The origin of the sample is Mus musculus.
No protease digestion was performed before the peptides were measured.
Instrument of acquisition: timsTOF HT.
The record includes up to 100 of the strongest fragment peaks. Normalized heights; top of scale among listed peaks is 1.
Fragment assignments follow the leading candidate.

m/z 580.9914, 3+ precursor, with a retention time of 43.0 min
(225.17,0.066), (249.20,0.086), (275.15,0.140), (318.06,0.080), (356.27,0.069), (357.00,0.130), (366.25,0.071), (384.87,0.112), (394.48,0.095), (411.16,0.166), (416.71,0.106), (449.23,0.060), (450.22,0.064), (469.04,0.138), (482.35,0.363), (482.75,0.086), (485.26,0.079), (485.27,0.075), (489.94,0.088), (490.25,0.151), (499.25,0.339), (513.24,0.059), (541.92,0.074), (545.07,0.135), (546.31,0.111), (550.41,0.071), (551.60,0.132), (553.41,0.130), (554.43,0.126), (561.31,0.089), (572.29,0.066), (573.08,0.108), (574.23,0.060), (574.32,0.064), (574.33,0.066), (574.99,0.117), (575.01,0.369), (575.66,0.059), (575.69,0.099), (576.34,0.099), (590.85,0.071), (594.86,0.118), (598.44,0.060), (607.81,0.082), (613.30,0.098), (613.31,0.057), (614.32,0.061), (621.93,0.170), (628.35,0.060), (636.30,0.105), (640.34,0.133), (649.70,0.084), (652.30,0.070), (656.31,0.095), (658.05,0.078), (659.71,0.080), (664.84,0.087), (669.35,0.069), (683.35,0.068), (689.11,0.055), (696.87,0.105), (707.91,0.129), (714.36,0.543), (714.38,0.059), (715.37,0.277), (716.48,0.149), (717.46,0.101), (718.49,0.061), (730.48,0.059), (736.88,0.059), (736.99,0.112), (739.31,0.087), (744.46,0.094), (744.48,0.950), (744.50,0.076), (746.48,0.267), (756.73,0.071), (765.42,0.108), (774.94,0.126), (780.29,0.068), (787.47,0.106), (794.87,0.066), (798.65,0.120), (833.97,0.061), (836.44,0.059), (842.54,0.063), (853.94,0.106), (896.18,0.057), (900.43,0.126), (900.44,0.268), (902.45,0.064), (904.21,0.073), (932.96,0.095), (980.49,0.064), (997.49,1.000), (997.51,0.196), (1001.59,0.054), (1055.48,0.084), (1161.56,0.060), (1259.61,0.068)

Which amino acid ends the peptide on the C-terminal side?
F, phenylalanine.

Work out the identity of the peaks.
* 366.25 = b3-NH3
* 482.35 = b4
* 485.26 = y3
* 490.25 = y7-H2O 2+
* 499.25 = y7 2+
* 574.99 = precursor-H2O 3+
* 613.31 = y4
* 669.35 = int. PWTQR
* 714.36 = y5
* 716.48 = a6
* 744.48 = b6
* 900.44 = y6
* 997.49 = y7
* 1259.61 = y9

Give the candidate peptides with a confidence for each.
RLLVVYPWTQRYF, probability 0.99

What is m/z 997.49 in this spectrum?
m/z 997.49 represents y7, namely the last 7 residues (PWTQRYF), charge 1+.

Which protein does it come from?
Hemoglobin subunit beta-2 (Hbb-b2, P02089), residues 31 to 43 (not unique: other genes encoding it, 6).

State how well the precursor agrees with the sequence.
The calculated value is m/z 580.9910, and the resulting error is +0.7 ppm.

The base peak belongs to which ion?
The m/z 997.49 peak is y7, meaning the last 7 residues (PWTQRYF), charge 1+.